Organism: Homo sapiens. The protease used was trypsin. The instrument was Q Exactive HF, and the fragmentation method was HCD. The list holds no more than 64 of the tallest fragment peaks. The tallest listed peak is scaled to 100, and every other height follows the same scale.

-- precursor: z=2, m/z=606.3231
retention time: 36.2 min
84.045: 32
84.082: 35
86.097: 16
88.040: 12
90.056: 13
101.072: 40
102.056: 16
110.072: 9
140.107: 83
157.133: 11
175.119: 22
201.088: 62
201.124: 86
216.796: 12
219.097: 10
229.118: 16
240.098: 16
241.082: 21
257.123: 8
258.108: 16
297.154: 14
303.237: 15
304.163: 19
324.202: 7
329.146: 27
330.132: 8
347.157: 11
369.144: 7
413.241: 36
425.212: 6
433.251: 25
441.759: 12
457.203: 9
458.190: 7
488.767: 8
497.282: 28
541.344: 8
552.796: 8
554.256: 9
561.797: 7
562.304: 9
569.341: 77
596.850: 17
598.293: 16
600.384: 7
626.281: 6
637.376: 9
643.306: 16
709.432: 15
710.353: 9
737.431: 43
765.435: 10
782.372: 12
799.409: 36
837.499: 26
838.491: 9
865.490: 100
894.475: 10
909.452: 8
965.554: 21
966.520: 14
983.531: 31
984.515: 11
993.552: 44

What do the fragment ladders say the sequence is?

Precursor: m/z 606.3231; charge: 2+; neutral mass: 1210.632 Da.

y fragments, read from the C-terminus, starting with one water and one proton (19.018):
y1 90.056: +71.038 = A
y2 219.097: +129.041 = E
y3 347.157: +128.060 = Q
y 643.306: +296.149 = residues left unassigned
y 799.409: +156.103 = R
y 983.531: +184.122 = possibly A + L/I (order not shown)
The gap from the last y ion to the whole peptide (MH+) is 228.11, which corresponds to possibly D + L/I, or E + V, or M + P (order not shown)

For the b series, read from the N-terminus and start from a proton (1.007):
b2 229.118: +228.111 = possibly D + L/I, or E + V, or M + P (order not shown)
b 413.241: +184.123 = possibly A + L/I (order not shown)
b 569.341: +156.100 = R
b 737.431: +168.090 = possibly A + P (order not shown)
b 865.490: +128.059 = Q
b 993.552: +128.062 = Q
Whole peptide (MH+, less water) minus the last b ion: 200.08 = possibly A + E, or C + P (order not shown)

These singly charged ions give only part of the sequence: [gap 228.111][gap 184.123]R[gap 168.090]QQEA.

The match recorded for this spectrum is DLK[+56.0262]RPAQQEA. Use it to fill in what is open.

228.111 Da is DL, whose residues add up to 228.111.
184.123 Da is K[+56.0262], whose residues add up to 184.121.
168.090 Da is PA, whose residues add up to 168.090.
Calculated mass 1210.631 Da; observed 1210.632 Da.

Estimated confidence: probable
Peaks accounted for: 90.056 [y1], 219.097 [y2], 347.157 [y3], 643.306 [y6], 799.409 [y7], 983.531 [y8], 229.118 [b2], 413.241 [b3], 569.341 [b4], 737.431 [b6], 865.490 [b7], 433.251 [b7^2], 993.552 [b8], 497.282 [b8^2], 561.797 [b9^2], 201.088 [y2-H2O], 329.146 [y3-H2O], 330.132 [y3-NH3], 457.203 [y4-H2O], 458.190 [y4-NH3], 626.281 [y6-NH3], 488.767 [b8-NH3^2], 552.796 [b9-H2O^2], 88.040 [a1], 201.124 [a2], 541.344 [a4], 837.499 [a7], 965.554 [a8], 240.098 [QE-H2O internal], 257.123 [QQ internal], 258.108 [QE internal], 297.154 [PAQ internal], 554.256 [PAQQE internal], 84.045 [imm. E-H2O], 86.097 [imm. L/I], 101.072 [imm. Q], 102.056 [imm. E], 562.304 [b9^2 13C]